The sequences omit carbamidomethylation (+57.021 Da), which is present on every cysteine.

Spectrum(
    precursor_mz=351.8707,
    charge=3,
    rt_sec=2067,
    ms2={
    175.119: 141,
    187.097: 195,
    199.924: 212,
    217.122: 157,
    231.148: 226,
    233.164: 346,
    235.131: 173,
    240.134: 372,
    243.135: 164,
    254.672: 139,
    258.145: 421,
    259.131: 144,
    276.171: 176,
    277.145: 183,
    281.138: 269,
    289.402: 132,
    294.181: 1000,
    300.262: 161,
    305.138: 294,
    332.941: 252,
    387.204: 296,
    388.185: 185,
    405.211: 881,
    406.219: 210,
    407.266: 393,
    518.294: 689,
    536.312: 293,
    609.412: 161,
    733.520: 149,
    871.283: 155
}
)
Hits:
1) KEFIEIFK (about even)
2) KEFLEIFK (about even)
Ions assigned (top candidate): 294.18 [y2] | 407.27 [y3] | 536.31 [y4] | 258.15 [b2] | 405.21 [b3] | 518.29 [b4] | 276.17 [y2-H2O] | 240.13 [b2-H2O] | 387.20 [b3-H2O] | 388.19 [b3-NH3] | 243.14 [internal-IE]

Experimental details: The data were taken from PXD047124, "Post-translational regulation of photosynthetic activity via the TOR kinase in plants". The biological material was derived from Nicotiana benthamiana. Sample details: material: leaf; treatment: biotin labelling; time: 30 min; extract: streptavidin enrichment of biotinylated proteins. The digest was prepared with trypsin. The mass spectrometer used was Q Exactive, with HCD as the fragmentation method.